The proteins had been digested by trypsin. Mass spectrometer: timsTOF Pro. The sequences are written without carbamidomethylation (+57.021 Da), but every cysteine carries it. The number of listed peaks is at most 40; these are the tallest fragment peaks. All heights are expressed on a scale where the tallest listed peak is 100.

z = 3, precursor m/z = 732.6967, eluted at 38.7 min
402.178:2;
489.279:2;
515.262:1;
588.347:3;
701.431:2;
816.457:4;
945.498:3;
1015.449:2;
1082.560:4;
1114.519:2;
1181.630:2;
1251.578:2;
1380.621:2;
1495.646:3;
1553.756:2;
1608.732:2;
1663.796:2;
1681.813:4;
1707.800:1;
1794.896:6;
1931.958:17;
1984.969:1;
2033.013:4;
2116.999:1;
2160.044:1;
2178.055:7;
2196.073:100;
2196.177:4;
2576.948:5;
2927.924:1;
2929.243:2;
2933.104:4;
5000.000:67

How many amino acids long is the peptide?
19 residues in total.

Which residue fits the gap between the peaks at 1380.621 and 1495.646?
The spacing comes out at 115.025. That corresponds to aspartate (D), residue mass 115.027.

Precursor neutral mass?
The neutral mass is 2195.068 Da, from (m/z − 1.00728) × 3.

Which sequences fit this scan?
1) YTHLQNEEVHEDIVSVAGR [very high]

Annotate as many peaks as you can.
- 489.28: y5
- 588.35: y6
- 701.43: y7
- 816.46: y8
- 945.50: y9
- 1082.56: y10
- 1181.63: y11
- 1553.76: y14
- 1681.81: y15
- 1794.90: y16
- 1931.96: y17
- 2033.01: y18
- 402.18: b3
- 515.26: b4
- 1015.45: b8
- 1114.52: b9
- 1251.58: b10
- 1380.62: b11
- 1495.65: b12
- 1608.73: b13
- 1707.80: b14
- 1663.80: y15-H2O
- 2196.07: p

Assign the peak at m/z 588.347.
At m/z 588.347 the ion is y6, which denotes the last 6 residues (VSVAGR), charge 1+.

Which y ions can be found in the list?
y5, y6, y7, y8, y9, y10, y11, y14, y15, y16, y17 and y18.

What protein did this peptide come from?
Lysine--tRNA ligase (XAT740_LOCUS18124, A0A814NPG5, Adineta ricciae), residues 469 to 487; the same sequence is also encoded elsewhere (other genes: 2).